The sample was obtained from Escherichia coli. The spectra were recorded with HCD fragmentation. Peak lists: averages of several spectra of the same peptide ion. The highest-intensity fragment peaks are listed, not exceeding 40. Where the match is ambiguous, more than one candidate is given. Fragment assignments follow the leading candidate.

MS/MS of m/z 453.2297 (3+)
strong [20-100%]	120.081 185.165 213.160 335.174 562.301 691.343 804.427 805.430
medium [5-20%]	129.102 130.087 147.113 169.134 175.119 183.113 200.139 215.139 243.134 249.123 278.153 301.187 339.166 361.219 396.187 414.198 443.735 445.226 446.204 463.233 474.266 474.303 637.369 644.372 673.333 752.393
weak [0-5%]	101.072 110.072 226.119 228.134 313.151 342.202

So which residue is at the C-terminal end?
R, arginine.

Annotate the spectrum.
120.08 is Imm-F, 175.12 is y1, 249.12 is a2, 361.22 is y3, 474.30 is y4, 637.37 is y5, 752.39 is y6

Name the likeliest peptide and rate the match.
FESNKDYISVR
Probability correct: 0.99